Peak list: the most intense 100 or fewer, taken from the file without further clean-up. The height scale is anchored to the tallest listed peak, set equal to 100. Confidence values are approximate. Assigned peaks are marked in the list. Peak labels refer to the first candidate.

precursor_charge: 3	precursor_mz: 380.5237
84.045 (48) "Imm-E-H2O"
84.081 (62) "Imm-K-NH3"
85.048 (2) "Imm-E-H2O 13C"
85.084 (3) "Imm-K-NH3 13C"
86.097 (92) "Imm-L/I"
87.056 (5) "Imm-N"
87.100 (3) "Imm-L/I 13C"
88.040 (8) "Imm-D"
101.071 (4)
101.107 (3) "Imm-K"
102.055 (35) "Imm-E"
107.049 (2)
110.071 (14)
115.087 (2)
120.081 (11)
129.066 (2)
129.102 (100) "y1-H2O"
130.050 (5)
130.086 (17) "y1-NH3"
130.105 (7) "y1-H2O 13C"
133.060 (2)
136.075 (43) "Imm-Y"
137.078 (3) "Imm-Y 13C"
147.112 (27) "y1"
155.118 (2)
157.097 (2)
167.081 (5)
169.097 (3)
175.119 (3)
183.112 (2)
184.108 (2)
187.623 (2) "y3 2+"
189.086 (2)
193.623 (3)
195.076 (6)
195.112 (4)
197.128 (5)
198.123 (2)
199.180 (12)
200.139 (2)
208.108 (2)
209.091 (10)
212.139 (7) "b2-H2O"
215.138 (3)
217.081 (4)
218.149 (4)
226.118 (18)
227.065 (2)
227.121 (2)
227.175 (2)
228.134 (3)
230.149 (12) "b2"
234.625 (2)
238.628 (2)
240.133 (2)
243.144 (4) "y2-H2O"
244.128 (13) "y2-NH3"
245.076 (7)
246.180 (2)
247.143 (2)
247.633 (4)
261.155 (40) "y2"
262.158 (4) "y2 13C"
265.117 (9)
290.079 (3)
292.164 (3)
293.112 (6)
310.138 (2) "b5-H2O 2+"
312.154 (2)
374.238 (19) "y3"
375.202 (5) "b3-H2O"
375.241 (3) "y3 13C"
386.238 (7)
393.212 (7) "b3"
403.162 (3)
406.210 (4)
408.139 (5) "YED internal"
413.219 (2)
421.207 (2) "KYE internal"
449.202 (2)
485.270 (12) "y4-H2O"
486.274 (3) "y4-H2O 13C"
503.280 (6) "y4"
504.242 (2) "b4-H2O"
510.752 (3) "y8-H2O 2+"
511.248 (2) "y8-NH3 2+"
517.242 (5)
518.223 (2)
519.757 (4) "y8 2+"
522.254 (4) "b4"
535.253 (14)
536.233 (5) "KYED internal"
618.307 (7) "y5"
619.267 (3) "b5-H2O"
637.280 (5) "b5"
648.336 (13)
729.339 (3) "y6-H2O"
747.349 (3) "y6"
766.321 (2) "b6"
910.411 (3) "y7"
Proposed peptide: TKYEDEINK
Confidence: near certain, 99%
Formula: C49H78N12O19 | Monoisotopic mass: 1138.5506 Da | Error: -1.2 ppm | Intensity explained: 73% | Residues whose order the peaks leave open: none

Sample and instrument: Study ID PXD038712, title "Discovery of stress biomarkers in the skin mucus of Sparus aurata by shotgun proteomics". The sample is from Sparus aurata. Skin mucus diluted, solubilised with DTT/EDTA buffer, cleaned up with a 2D clean-up kit, SP3 preparation, trypsin/LysC digestion; nanoLC C18 (50 cm) on Q Exactive, positive DDA top-10 HCD. Recorded for this sample: material: skin mucus; treatment: repeated net-handling. Protease: trypsin. For these measurements the instrument was Q Exactive.